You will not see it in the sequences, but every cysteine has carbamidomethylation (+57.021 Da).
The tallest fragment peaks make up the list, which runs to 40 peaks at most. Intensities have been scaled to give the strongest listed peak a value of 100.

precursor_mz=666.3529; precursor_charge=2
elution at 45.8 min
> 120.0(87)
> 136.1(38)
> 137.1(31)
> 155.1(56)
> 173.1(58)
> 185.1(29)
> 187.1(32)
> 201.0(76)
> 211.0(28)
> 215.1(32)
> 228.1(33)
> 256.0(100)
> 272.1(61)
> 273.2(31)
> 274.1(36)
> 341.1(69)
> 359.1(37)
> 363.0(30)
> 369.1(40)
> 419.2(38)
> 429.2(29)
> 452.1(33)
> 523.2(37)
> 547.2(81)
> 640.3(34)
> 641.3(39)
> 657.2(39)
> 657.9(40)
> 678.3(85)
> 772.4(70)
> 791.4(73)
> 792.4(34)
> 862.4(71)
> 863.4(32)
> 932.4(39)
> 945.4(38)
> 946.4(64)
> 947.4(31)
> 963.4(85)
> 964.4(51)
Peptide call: PGTLTALMGASGAGK (99%)
Modifications: none
Monoisotopic mass: 1330.6915 Da
Precursor error: -0.2 ppm
Explained intensity: 46%
Bonds covered: 8 of 14
Neutral mass: 1330.691 Da
Peak identities:
mz,ion
419.2,y5
547.2,y7
274.1,y7++
678.3,y8
791.4,y9
862.4,y10
963.4,y11
155.1,b2
256.0,b3
369.1,b4
523.2,b6-H2O
228.1,a3
657.2,p-H2O++
792.4,y9 isotope
863.4,y10 isotope
964.4,y11 isotope

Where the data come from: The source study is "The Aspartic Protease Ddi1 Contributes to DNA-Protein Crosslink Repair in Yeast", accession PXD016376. Organism: Saccharomyces cerevisiae. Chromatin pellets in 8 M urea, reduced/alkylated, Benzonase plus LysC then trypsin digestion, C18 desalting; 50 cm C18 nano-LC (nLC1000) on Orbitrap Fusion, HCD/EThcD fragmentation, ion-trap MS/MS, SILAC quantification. The sample: material: chromatin fraction. Digestion of the proteins employed trypsin. The instrument was Orbitrap Fusion, and the fragmentation method was HCD. Fragment masses are of low resolution, good to about 0.5 m/z.